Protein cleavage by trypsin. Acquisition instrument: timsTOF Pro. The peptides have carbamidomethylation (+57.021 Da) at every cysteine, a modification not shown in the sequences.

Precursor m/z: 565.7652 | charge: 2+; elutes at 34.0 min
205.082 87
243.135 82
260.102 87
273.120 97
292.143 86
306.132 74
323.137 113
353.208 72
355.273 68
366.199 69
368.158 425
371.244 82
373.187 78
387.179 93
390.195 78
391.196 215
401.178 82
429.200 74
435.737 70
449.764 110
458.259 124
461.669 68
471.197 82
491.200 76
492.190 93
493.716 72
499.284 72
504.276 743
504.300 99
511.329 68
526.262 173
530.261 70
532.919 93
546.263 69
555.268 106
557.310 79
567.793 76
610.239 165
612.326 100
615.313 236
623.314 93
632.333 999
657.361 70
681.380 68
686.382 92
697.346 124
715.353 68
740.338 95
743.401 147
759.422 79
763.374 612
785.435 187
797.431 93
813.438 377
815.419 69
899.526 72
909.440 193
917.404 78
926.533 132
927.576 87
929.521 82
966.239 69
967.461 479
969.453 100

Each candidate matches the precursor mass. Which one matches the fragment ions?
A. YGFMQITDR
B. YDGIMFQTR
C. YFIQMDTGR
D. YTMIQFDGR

Answer: A
Matched ions (b and y): 7 for A, 1 for B, 1 for C and 1 for D.

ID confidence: near certain
Explained peaks: 632.333 -> y5; 504.276 -> y4; 763.374 -> y6; 967.461 -> y8; 368.158 -> b3; 615.313 -> y5-NH3; 391.196 -> y3; 273.120 -> y2-NH3; 740.338 -> b6; 373.187 -> internal MQI